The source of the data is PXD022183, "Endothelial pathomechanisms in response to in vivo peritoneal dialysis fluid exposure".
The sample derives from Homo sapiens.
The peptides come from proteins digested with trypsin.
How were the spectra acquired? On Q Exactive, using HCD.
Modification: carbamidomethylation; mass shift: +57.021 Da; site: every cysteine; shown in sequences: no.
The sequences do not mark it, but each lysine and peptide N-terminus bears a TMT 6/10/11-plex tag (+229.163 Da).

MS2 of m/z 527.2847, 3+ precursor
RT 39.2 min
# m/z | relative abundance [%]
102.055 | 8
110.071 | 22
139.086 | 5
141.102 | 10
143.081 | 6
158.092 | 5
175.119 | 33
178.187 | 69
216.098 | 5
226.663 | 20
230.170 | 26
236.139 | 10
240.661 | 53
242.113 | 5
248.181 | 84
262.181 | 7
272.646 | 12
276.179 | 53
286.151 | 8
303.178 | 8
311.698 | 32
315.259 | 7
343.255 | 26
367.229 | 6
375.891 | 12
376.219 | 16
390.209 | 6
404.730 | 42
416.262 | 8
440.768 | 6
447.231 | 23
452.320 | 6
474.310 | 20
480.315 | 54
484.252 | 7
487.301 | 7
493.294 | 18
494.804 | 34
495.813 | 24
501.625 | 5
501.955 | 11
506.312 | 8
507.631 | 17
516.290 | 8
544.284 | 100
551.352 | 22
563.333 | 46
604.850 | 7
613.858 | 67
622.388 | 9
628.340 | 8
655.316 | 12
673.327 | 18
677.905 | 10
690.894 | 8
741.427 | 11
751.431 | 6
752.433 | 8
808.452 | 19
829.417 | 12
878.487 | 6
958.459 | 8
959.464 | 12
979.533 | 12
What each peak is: 175.119 -> y1 +R; 303.178 -> y2 +Q; 390.209 -> y3 +S; 447.231 -> y4 +G; 544.284 -> y5 +P; 272.646 -> y5 2+; 673.327 -> y6 +E; 829.417 -> y8 +GV; 958.459 -> y9 +E; 343.255 -> b1 +L; 480.315 -> b2 +H; 240.661 -> b2 2+; 551.352 -> b3 +A; 276.179 -> b3 2+; 622.388 -> b4 +A; 311.698 -> b4 2+; 751.431 -> b5 +E; 376.219 -> b5 2+; 808.452 -> b6 +G; 404.730 -> b6 2+; 158.092 -> y1-NH3; 286.151 -> y2-NH3; 655.316 -> y6-H2O; 315.259 -> a1; 452.320 -> a2; 143.081 -> internal AA; 216.098 -> internal SQ; 242.113 -> internal PGS; 102.055 -> E immonium; 110.071 -> H immonium; 230.170 -> intact tag
Plausible peptides: {"LHAAEGVEPGSQR": "near certain"}
PTMs: only the fixed ones; Monoisotopic mass: 1578.8317 Da; Mass error: +0.4 ppm; Cleavages seen: 12 of 12; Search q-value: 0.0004; Protein's organism: Homo sapiens; Precursor neutral mass: 1578.832 Da; Stretches of unproven order: none